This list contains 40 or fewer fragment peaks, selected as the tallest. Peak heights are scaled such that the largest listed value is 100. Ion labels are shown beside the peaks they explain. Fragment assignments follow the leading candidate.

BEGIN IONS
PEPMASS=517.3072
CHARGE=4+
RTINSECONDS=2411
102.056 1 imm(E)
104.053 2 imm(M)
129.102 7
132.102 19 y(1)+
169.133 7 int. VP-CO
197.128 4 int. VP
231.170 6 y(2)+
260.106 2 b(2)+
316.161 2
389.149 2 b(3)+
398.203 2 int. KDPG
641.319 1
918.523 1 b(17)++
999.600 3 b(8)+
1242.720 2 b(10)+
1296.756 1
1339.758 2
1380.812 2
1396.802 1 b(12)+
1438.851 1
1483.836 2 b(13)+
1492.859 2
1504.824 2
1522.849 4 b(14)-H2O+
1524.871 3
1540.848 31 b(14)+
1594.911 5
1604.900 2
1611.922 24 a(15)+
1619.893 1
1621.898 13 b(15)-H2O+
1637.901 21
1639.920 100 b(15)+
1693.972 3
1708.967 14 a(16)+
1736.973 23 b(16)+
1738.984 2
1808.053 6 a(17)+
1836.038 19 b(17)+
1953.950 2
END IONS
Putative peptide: MQEKKKLIKDPGSGVPVVL 0.99
Modifications: none
Molecular formula: C93H164N24O26S
Matched intensity: 83%
Bonds covered: 11 of 18
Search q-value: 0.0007
Protein's organism: Mus musculus
Order taken from the database: M1-Q2, K4-I8, K9-D10, P11-G12

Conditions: Species listed for the study: Homo sapiens and Mus musculus. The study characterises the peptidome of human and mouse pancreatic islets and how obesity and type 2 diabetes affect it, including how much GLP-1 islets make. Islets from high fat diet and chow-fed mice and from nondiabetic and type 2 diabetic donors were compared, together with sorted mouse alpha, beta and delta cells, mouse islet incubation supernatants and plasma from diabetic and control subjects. Proteolytic digestion was not part of the sample preparation. Instrument: Q Exactive.